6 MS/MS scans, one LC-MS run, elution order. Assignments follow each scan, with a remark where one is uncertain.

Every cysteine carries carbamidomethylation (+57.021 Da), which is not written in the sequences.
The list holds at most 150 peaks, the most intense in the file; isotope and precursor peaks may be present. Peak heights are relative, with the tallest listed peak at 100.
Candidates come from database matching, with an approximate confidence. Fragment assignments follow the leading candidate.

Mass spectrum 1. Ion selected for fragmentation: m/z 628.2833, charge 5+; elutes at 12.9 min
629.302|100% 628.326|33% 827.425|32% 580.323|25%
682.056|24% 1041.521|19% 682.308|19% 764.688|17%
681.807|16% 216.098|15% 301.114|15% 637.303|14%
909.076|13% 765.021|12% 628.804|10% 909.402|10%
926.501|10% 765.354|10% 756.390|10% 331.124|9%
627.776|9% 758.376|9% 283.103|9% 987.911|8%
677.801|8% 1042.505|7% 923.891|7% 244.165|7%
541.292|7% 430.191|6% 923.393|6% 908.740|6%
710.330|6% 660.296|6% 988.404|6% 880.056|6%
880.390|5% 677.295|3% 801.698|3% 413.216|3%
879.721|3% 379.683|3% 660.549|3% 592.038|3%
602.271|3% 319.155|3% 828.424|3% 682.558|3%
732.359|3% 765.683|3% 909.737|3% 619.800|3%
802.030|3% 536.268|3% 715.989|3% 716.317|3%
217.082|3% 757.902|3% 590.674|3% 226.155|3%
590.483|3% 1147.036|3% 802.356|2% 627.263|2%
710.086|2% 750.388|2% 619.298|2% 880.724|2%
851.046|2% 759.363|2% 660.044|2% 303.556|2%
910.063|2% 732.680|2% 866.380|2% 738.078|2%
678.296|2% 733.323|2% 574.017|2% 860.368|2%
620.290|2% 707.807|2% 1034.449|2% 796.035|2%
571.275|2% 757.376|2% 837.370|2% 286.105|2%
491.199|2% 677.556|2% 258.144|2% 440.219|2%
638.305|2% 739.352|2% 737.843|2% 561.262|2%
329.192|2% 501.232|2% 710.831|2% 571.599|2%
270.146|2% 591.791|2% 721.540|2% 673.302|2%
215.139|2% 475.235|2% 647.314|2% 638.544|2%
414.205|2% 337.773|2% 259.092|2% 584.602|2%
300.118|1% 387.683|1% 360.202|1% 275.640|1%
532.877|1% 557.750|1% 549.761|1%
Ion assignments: 764.688 -> y19³⁺; 301.114 -> b3; 637.303 -> y5; 909.076 -> b24³⁺; 765.021 -> y19³⁺ isotope; 765.354 -> y19³⁺ 2nd isotope; 283.103 -> b3-H2O; 908.740 -> y23³⁺; 880.056 -> y22³⁺ isotope; 880.390 -> y22³⁺ 2nd isotope; 413.216 -> y3; 879.721 -> y22³⁺; 319.155 -> y5²⁺; 765.683 -> y19³⁺ 3rd isotope; 750.388 -> y6; 619.298 -> y5-H2O; 880.724 -> y22³⁺ 3rd isotope; 620.290 -> y5-NH3; 491.199 -> internal SHHE; 258.144 -> y2-H2O; 440.219 -> y7²⁺; 638.305 -> y5 isotope; 501.232 -> b5; 414.205 -> b4; 275.640 -> y4²⁺
Sequences that fit:
  N[Deamidated]GQISSEEPKQEEEREQGSDEISHHEK [high, 85%]
Molecular formula: C126H197N39O55
Explained intensity: 20%
Backbone bonds with an ion: 9 of 26
Taxon: Homo sapiens
Precursor neutral mass: 3136.380 Da
Residues the ladder does not order: N1-Q3, S6-E8, P9-D20, H25-K27

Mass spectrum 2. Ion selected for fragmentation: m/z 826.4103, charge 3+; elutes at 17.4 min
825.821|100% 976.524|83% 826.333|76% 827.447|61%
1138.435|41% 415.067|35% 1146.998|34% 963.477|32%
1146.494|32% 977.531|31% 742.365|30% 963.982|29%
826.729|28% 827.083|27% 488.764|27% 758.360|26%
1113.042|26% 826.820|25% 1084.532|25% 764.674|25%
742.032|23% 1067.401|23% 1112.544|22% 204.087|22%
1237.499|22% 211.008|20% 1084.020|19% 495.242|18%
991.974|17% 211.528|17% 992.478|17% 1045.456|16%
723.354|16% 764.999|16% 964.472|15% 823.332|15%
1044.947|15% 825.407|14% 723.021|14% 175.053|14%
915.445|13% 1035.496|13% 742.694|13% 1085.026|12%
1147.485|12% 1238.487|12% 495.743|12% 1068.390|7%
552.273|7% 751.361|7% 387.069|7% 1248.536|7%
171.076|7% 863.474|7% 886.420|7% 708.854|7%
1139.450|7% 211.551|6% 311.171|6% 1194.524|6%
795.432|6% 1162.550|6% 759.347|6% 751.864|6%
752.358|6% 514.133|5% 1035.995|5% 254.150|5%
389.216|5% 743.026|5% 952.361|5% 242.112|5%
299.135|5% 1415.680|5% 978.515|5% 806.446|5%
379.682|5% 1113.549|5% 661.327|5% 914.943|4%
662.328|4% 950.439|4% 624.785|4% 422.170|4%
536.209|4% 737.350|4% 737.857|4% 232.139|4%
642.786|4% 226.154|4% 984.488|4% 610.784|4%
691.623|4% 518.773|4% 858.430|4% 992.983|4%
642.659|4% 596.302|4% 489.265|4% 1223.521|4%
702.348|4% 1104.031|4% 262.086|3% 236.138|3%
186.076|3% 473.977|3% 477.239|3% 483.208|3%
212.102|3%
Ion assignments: 976.524 -> y10; 963.477 -> y20²⁺; 977.531 -> y10 isotope; 742.365 -> y24³⁺ isotope; 963.982 -> y20²⁺ isotope; 488.764 -> y10²⁺; 1113.042 -> y24²⁺ isotope; 742.032 -> y24³⁺; 1112.544 -> y24²⁺; 1084.020 -> y23²⁺; 991.974 -> y21²⁺; 992.478 -> y21²⁺ isotope; 1035.496 -> y22²⁺; 742.694 -> y24³⁺ 2nd isotope; 552.273 -> b7; 751.361 -> b17²⁺; 863.474 -> y9; 311.171 -> b4; 751.864 -> b17²⁺ isotope; 1035.995 -> y22²⁺ isotope; 254.150 -> b3; 743.026 -> y24³⁺ 3rd isotope; 242.112 -> internal GPS; 299.135 -> internal GPSG; 1415.680 -> y15; 806.446 -> y8; 1113.549 -> y24²⁺ 2nd isotope; 914.943 -> y19²⁺; 226.154 -> a3; 858.430 -> y18²⁺; 992.983 -> y21²⁺ 2nd isotope; 596.302 -> y6; 489.265 -> y10²⁺ isotope; 1104.031 -> y24-NH3²⁺; 236.138 -> b3-H2O; 477.239 -> b6-H2O
Sequences that fit:
  GPVGPSGPP[Oxidation]GKDGTSGHP[Oxidation]GPIGPP[Oxidation]GPR [very low, 30%]
Precursor neutral mass: 2476.209 Da

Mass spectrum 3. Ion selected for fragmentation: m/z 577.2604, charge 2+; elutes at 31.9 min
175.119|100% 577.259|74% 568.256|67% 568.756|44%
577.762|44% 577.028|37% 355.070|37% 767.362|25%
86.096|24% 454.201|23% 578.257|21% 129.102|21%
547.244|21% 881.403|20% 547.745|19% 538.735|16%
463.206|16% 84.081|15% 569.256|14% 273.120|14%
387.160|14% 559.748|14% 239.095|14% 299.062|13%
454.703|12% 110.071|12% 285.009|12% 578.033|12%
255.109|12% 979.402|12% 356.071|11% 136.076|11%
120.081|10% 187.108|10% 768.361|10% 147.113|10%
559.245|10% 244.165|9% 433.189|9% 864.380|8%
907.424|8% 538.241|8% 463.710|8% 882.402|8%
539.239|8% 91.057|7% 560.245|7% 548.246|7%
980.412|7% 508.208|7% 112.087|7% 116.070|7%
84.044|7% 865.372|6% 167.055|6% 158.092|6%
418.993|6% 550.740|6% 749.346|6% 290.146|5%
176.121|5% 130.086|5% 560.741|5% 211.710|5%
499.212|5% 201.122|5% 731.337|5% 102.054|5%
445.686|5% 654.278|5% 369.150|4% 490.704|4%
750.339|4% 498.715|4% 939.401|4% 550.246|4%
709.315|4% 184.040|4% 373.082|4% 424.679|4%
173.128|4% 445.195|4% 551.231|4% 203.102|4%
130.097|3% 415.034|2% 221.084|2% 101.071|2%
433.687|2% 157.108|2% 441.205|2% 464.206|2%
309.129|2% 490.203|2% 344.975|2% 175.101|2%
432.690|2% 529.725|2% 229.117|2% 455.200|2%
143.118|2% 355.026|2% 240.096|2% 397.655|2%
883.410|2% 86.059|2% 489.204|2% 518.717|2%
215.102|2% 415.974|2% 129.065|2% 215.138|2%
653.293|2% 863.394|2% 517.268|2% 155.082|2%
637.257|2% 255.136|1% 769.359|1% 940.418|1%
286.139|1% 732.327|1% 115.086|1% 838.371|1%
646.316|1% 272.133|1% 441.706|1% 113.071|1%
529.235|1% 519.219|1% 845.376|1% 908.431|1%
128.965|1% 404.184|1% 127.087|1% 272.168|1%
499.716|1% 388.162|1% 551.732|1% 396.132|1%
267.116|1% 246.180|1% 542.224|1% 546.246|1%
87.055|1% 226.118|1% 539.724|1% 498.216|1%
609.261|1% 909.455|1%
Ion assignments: -
Sequences that fit: not identified
Precursor neutral mass: 1152.506 Da

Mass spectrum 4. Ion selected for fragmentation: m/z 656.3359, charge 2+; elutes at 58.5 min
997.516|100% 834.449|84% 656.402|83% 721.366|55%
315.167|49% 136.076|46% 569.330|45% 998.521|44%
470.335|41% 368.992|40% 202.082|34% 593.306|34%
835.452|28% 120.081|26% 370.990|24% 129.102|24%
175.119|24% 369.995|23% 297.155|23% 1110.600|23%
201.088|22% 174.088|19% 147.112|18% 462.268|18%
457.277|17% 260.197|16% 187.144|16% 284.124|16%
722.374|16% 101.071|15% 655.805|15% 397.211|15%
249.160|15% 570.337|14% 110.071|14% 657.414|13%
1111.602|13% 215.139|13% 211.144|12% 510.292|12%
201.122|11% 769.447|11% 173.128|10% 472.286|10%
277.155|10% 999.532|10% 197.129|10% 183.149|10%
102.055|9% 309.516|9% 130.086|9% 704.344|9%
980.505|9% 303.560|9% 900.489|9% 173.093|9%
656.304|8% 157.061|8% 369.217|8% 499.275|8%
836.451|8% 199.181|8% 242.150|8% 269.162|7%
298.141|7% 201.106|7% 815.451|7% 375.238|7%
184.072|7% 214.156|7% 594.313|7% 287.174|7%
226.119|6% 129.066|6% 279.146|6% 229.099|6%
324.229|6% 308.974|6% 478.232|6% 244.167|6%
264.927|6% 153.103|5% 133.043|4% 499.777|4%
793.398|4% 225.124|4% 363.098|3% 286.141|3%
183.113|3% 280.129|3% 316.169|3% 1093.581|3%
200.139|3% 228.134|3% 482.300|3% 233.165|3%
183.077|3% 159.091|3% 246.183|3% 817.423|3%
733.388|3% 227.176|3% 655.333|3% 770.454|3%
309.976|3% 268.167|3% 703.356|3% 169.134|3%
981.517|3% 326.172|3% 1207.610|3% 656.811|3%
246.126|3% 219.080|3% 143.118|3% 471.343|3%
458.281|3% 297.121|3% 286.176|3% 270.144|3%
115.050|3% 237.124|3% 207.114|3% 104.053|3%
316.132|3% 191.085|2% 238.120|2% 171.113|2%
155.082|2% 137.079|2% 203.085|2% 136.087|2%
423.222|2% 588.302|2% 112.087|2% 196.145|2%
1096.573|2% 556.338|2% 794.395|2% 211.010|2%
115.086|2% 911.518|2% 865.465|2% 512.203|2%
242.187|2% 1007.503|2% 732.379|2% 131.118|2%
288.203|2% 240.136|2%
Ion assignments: 997.516 -> y8; 834.449 -> y7; 721.366 -> y6; 315.167 -> b3; 136.076 -> imm Y; 998.521 -> y8 isotope; 202.082 -> b2; 593.306 -> y5; 835.452 -> y7 isotope; 129.102 -> y1-H2O; 297.155 -> y5²⁺; 1110.600 -> y9; 174.088 -> a2; 147.112 -> y1; 462.268 -> y4; 260.197 -> y2; 722.374 -> y6 isotope; 101.071 -> imm Q; 1111.602 -> y9 isotope; 277.155 -> internal LY; 999.532 -> y8 2nd isotope; 130.086 -> y1-NH3; 704.344 -> y6-NH3; 980.505 -> y8-NH3; 836.451 -> y7 2nd isotope; 242.150 -> internal LQ; 298.141 -> b3-NH3; 184.072 -> b2-H2O; 214.156 -> internal LQ-CO; 594.313 -> y5 isotope; 287.174 -> a3; 478.232 -> b4; 316.169 -> b3 isotope; 1093.581 -> y9-NH3; 817.423 -> y7-NH3; 703.356 -> y6-H2O; 981.517 -> y8-NH3 isotope; 104.053 -> imm M; 137.079 -> imm Y isotope; 203.085 -> b2 isotope; 242.187 -> y2-H2O
Sequences that fit:
  NSLYLQMN[Deamidated]SLK [high, 95%]
Molecular formula: C57H94N14O19S
Explained intensity: 47%
Backbone bonds with an ion: 8 of 10
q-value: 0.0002
Taxon: Homo sapiens
Precursor neutral mass: 1310.657 Da
Residues the ladder does not order: N1-S2, N8-S9

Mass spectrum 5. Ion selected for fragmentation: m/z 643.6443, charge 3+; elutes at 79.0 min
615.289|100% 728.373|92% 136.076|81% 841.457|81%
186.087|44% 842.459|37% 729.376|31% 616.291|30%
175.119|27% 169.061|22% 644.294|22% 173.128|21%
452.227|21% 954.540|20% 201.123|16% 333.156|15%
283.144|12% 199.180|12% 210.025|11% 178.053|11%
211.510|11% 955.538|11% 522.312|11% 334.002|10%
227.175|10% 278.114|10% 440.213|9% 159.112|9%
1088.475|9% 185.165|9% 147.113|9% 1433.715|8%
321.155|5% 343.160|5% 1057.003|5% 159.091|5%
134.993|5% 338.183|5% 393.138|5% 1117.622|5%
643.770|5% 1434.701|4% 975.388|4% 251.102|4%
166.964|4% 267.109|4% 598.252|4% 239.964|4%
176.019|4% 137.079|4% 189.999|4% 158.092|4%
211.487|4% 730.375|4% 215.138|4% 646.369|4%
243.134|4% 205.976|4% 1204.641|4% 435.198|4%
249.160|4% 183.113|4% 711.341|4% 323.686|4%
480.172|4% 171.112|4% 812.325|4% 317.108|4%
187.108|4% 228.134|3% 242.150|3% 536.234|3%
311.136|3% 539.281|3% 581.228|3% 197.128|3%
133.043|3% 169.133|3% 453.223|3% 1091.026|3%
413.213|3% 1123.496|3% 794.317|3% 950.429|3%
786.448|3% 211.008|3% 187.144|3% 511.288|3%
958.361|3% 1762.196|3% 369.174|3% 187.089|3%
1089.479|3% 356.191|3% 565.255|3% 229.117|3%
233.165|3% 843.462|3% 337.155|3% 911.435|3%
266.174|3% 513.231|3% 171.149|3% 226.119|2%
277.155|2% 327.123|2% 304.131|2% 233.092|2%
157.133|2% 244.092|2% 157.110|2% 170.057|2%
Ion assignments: 615.289 -> y4; 728.373 -> y5; 136.076 -> imm Y; 841.457 -> y6; 186.087 -> b2; 842.459 -> y6 isotope; 729.376 -> y5 isotope; 616.291 -> y4 isotope; 175.119 -> y1; 169.061 -> b2-NH3; 452.227 -> y3; 954.540 -> y7; 333.156 -> b3; 199.180 -> internal II-CO; 955.538 -> y7 isotope; 227.175 -> internal II; 278.114 -> internal YN; 1088.475 -> b10; 1433.715 -> y12; 321.155 -> y2-NH3; 338.183 -> y2; 393.138 -> internal YGGD; 975.388 -> b9; 251.102 -> internal SY; 137.079 -> imm Y isotope; 158.092 -> a2; 730.375 -> y5 2nd isotope; 1204.641 -> y9; 435.198 -> y3-NH3; 249.160 -> internal YI-CO; 711.341 -> y5-NH3; 812.325 -> b8; 317.108 -> internal GGDS; 794.317 -> b8-H2O; 958.361 -> b9-NH3; 187.089 -> b2 isotope; 1089.479 -> b10 isotope; 843.462 -> y6 2nd isotope; 277.155 -> internal YI; 233.092 -> internal SY-H2O; 157.110 -> y1-H2O
Sequences that fit:
  GQFYGGDSYIILYNYR [very high, 99%]
Molecular formula: C91H125N21O26
Explained intensity: 67%
Backbone bonds with an ion: 12 of 15
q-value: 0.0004
Precursor neutral mass: 1927.911 Da
Peptide ends: one end was not made by the enzyme
Residues the ladder does not order: G1-Q2, G5-D7

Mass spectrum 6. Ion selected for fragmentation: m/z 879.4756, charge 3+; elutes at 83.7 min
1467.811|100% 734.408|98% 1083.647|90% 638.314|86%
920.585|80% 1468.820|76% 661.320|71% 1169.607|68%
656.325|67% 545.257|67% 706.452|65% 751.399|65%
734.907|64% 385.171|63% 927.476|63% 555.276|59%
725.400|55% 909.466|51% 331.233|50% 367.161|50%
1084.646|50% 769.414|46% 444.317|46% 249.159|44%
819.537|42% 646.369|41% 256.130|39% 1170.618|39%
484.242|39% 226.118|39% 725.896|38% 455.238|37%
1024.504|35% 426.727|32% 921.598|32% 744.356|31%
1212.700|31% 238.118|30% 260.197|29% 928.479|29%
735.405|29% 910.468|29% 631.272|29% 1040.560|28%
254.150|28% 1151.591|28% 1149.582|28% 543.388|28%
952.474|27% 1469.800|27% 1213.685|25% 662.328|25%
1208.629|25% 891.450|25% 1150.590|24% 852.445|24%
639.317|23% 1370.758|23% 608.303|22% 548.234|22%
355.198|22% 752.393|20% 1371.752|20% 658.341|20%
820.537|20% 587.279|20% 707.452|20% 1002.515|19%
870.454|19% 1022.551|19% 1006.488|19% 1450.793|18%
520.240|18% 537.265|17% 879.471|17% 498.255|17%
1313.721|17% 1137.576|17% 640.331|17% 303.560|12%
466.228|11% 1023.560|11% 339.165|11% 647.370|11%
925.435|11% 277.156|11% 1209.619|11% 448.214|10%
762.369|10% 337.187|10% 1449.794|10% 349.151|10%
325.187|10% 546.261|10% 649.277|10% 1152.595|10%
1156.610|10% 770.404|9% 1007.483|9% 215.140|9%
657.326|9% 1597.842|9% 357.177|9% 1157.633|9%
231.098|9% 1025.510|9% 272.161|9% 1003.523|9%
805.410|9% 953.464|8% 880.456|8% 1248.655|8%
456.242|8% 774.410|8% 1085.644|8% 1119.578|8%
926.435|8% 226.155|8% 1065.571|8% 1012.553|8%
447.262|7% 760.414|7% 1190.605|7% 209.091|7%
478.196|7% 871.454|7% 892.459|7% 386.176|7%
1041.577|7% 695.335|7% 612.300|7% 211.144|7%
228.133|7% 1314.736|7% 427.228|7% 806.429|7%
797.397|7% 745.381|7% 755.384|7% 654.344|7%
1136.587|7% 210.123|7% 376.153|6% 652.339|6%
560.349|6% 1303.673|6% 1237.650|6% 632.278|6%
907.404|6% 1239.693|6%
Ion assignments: 1467.811 -> y13; 734.408 -> y13²⁺; 1083.647 -> y9; 638.314 -> b7-H2O; 920.585 -> y8; 1468.820 -> y13 isotope; 1169.607 -> b12; 656.325 -> b7; 706.452 -> y6; 751.399 -> b8-H2O; 734.907 -> y13²⁺ isotope; 385.171 -> internal EPGT; 927.476 -> b10; 555.276 -> b6; 725.400 -> y13-H2O²⁺; 909.466 -> b10-H2O; 331.233 -> y3; 1084.646 -> y9 isotope; 769.414 -> b8; 444.317 -> y4; 249.159 -> internal IY-CO; 819.537 -> y7; 256.130 -> internal PGT; 1170.618 -> b12 isotope; 484.242 -> b5; 725.896 -> y13-H2O²⁺ isotope; 1212.700 -> y10; 238.118 -> internal PGT-H2O; 260.197 -> y2; 928.479 -> b10 isotope; 735.405 -> y13²⁺ 2nd isotope; 910.468 -> b10-H2O isotope; 1040.560 -> b11; 254.150 -> b3; 1151.591 -> b12-H2O; 543.388 -> y5; 852.445 -> b9-H2O; 639.317 -> b7-H2O isotope; 1370.758 -> y12; 548.234 -> internal PGTEY; 355.198 -> b4; 1371.752 -> y12 isotope; 820.537 -> y7 isotope; 707.452 -> y6 isotope; 870.454 -> b9; 1022.551 -> b11-H2O; 1450.793 -> y13-NH3; 537.265 -> b6-H2O; 879.471 -> parent³⁺; 1313.721 -> y11; 466.228 -> b5-H2O; 1023.560 -> b11-H2O isotope; 277.156 -> internal IY; 337.187 -> b4-H2O; 1449.794 -> y13-H2O; 1152.595 -> b12-H2O isotope; 215.140 -> internal TI; 657.326 -> b7 isotope; 231.098 -> internal TE; 272.161 -> internal ITG; 1248.655 -> b13-H2O; 456.242 -> a5; 1085.644 -> y9 2nd isotope; 226.155 -> a3; 447.262 -> internal YVIA; 871.454 -> b9 isotope; 386.176 -> internal EPGT isotope; 1041.577 -> y19²⁺
Sequences that fit:
  PGVTEATITGLEPGTEYTIYVIALK [very high, 99%]
Molecular formula: C121H194N26O39
Explained intensity: 64%
Backbone bonds with an ion: 21 of 24
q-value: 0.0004
Taxon: Homo sapiens
Precursor neutral mass: 2635.405 Da
Residues the ladder does not order: P1-V3, L24-K25

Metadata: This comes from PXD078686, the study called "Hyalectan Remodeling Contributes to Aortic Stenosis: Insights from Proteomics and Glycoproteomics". The biological material was derived from Homo sapiens. Sample conditions: material: aortic valve leaflet; extract: 4 M guanidine hydrochloride extract (core matrisome), deglycosylated. Proteins were subjected to digestion with trypsin. Peptides were fragmented with HCD and the spectra were recorded on Q Exactive HF.